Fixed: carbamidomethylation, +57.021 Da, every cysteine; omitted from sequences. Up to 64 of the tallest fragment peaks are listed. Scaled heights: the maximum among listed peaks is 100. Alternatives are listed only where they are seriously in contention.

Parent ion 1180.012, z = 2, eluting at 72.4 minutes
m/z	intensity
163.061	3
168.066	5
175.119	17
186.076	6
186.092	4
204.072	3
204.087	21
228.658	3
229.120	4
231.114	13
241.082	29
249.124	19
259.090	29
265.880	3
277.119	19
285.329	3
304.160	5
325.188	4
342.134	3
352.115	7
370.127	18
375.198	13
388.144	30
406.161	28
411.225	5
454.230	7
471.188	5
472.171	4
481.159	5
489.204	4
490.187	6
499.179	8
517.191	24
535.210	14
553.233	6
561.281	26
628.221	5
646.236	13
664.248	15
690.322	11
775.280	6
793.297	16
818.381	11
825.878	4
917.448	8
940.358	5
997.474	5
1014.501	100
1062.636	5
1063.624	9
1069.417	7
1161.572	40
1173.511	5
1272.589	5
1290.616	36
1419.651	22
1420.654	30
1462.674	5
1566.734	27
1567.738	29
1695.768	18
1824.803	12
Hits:
#1 EFEEEEFEEFPVQEWAER: firm
Elemental formula: C107H143N23O38
Cleavages seen: 16 of 17
Measured neutral mass: 2358.009 Da
Order taken from the database: E1-F2
Identified fragments: y1+ (175.119) | a2+ (249.124) | b2+ (277.119) | y2+ (304.160) | int PVQ (325.188) | y3+ (375.198) | b3+ (406.161) | int PVQE (454.230) | b4-H2O+ (517.191) | b4+ (535.210) | int FEEF (553.233) | y4+ (561.281) | b5-H2O+ (646.236) | b5+ (664.248) | y5+ (690.322) | b6-H2O+ (775.280) | b6+ (793.297) | y6+ (818.381) | y7+ (917.448) | b7+ (940.358) | y8-NH3+ (997.474) | y8+ (1014.501) | y9+ (1161.572) | y10+ (1290.616) | y11+ (1419.651) | y11+ isotope (1420.654) | y12+ (1566.734) | y12+ isotope (1567.738) | y13+ (1695.768) | y14+ (1824.803)

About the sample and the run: Digestion protease: trypsin. Peptides were fragmented with HCD.